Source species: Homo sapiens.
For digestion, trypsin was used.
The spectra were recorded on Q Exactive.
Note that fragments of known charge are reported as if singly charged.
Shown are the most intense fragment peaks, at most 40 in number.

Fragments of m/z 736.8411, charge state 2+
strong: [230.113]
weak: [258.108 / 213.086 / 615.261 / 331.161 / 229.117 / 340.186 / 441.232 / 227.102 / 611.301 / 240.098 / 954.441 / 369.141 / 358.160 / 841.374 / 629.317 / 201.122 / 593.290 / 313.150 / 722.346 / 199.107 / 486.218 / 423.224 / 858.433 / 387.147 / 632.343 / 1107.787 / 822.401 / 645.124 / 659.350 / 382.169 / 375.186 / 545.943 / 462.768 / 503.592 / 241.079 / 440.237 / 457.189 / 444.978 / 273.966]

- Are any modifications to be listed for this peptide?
  No, there is none to report.

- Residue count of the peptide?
  Residue count: 13.

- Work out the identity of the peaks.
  {"y2": 230.113, "int. EQ": 258.108, "y2-NH3": 213.086, "b5": 615.261, "y3": 331.161, "b2": 229.117, "int. PEL": 340.186, "int. PELT": 441.232, "int. EP": 227.102, "int. EQ-H2O": 240.098, "b8": 954.441, "int. EEQ-H2O": 369.141, "b3": 358.160, "int. PELTST": 629.317, "a2": 201.122, "y3-H2O": 313.150, "int. TP": 199.107, "b4": 486.218, "int. EEQ": 387.147}

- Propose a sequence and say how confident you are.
  VEEQEPELTSTPN (prob. 99%)

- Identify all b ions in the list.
  b2, b3, b4, b5 and b8.

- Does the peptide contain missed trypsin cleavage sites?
  Zero missed sites.

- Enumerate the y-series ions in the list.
  y2 and y3.